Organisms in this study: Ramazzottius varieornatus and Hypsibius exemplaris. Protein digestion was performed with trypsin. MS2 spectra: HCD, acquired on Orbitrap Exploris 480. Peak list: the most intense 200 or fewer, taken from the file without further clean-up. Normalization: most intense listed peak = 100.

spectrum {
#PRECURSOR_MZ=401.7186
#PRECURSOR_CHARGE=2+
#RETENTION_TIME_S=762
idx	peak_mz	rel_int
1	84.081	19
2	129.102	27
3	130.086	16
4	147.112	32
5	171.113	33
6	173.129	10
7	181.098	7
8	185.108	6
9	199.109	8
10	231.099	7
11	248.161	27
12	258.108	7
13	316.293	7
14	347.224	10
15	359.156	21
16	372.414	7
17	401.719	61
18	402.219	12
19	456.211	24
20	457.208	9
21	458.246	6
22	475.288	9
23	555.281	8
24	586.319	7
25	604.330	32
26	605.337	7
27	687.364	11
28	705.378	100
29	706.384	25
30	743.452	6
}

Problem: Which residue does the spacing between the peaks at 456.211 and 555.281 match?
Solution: Subtraction gives 99.070, which matches the residue mass of valine (V) (99.068).

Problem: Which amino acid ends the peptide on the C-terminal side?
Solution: That is lysine (K).

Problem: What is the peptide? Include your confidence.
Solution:
* PTEQVTK, very high

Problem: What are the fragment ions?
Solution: 84.081 [imm(K-NH3)], 129.102 [y1-H2O], 130.086 [y1-NH3], 147.112 [y1], 171.113 [a2], 181.098 [b2-H2O], 199.109 [b2], 231.099 [internal-TE], 248.161 [y2], 258.108 [internal-EQ], 347.224 [y3], 359.156 [internal-TEQ], 401.719 [parent 2+], 402.219 [parent 2+ M+1], 456.211 [b4], 475.288 [y4], 555.281 [b5], 586.319 [y5-H2O], 604.330 [y5], 605.337 [y5 M+1], 687.364 [y6-H2O], 705.378 [y6], 706.384 [y6 M+1]

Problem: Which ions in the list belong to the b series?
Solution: b2, b4 and b5.

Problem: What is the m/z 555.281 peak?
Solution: m/z 555.281, ion b5, the first 5 residues (PTEQV), charge 1+.

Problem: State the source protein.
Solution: Uncharacterized protein (RvY_17964-1, A0A1D1W425, Ramazzottius varieornatus), residues 47 to 53.

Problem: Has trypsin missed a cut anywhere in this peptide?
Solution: None were missed.